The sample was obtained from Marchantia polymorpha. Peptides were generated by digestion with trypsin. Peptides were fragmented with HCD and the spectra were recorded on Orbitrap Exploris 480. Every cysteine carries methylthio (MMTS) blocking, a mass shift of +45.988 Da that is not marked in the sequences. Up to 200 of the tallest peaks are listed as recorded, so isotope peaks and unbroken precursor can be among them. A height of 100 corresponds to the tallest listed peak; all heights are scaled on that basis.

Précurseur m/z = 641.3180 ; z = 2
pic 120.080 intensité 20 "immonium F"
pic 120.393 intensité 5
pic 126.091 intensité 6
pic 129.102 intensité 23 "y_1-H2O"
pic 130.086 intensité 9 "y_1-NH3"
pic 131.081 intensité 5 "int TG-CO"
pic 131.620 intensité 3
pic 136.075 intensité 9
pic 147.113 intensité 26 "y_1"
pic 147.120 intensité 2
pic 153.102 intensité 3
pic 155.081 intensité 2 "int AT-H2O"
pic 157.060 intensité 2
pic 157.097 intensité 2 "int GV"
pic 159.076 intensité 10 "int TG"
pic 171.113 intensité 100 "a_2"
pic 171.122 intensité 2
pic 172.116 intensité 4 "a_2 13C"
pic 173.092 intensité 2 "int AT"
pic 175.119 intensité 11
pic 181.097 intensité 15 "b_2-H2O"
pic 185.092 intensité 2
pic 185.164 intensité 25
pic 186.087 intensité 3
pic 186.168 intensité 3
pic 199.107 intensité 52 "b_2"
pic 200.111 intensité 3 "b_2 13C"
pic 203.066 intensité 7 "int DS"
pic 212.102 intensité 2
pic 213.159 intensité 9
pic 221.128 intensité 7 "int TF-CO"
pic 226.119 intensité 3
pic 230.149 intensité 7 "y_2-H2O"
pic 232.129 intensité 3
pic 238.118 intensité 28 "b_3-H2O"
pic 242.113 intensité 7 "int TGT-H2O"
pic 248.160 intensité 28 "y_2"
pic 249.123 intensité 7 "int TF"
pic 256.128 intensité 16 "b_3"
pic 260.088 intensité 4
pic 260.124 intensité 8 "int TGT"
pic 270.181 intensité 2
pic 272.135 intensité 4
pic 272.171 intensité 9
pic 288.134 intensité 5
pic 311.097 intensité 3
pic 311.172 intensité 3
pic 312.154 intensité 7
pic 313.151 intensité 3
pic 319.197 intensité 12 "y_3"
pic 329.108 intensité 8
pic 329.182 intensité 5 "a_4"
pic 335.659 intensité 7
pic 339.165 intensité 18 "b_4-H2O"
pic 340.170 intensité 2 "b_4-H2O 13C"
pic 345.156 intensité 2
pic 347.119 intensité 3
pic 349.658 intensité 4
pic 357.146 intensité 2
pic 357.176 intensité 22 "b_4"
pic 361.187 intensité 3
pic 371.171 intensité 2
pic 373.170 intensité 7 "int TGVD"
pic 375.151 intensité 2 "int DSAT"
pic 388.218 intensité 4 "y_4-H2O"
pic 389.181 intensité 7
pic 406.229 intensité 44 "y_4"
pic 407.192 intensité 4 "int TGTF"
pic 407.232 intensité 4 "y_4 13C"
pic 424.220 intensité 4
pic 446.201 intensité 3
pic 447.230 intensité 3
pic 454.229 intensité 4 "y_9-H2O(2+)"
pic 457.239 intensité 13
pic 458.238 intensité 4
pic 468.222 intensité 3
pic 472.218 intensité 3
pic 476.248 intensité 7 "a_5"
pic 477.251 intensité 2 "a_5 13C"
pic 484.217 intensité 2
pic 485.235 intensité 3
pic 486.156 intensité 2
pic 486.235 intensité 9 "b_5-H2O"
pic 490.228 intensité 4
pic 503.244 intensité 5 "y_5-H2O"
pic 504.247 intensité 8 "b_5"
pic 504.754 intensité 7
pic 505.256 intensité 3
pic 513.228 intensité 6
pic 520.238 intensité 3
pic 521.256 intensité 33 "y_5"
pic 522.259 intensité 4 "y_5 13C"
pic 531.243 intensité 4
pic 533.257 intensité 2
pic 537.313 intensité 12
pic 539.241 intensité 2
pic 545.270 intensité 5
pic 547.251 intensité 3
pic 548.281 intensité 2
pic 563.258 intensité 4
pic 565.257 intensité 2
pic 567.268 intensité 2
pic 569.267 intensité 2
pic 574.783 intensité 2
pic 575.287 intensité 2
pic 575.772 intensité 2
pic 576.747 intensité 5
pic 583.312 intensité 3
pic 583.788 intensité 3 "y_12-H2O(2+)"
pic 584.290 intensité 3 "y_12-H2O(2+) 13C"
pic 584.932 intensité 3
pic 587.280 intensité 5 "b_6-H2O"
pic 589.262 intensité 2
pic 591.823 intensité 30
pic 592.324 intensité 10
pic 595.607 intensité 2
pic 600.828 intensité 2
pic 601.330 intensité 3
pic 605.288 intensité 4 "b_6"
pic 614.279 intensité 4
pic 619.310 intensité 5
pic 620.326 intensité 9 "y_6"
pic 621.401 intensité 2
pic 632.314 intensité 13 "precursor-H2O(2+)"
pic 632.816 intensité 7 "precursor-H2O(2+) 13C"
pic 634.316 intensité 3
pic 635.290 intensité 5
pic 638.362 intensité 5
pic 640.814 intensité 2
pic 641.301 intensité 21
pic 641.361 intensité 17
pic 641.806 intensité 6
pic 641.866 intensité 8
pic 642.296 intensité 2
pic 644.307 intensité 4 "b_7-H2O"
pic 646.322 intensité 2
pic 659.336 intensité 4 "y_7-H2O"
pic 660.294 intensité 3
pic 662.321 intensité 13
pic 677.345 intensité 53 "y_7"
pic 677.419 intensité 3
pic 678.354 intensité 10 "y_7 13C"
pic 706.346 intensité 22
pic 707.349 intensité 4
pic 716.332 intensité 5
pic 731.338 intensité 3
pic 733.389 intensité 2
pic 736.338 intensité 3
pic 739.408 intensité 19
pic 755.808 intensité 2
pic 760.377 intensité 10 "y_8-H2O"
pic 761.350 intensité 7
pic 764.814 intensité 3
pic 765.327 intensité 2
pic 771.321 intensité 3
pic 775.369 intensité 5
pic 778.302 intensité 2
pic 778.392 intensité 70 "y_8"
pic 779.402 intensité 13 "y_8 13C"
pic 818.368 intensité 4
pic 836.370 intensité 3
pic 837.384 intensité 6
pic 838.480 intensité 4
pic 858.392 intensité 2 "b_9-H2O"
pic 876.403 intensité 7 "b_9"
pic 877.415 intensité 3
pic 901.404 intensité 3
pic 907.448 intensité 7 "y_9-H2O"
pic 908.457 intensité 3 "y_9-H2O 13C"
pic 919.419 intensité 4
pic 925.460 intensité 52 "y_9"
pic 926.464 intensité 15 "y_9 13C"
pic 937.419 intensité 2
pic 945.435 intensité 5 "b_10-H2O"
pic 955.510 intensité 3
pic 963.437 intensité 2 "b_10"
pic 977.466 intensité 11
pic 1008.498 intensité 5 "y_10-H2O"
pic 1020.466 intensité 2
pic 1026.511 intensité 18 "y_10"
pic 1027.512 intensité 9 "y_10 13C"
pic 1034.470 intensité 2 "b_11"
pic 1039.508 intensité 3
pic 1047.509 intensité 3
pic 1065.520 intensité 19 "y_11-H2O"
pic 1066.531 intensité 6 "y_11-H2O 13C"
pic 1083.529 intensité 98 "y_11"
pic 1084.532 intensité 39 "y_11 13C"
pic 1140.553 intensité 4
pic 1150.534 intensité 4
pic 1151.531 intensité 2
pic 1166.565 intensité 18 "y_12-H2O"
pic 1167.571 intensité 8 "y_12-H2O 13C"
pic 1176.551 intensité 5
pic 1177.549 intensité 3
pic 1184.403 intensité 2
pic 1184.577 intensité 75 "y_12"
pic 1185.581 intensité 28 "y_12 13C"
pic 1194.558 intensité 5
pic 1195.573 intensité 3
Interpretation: PTGTFTGVDSATK
Posterior probability: 99%
Modifications: none
Molecular formula: C55H88N14O21
Backbone bonds with an ion: 12 of 12
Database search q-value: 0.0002
From protein: Uncharacterized protein (AXG93_163s1270, A0A176VCA7)
Residues: 102-114
Protein's organism: Marchantia polymorpha
Observed mass: 1280.621 Da
Specificity: one end was not made by the enzyme
Residues whose order the peaks leave open: none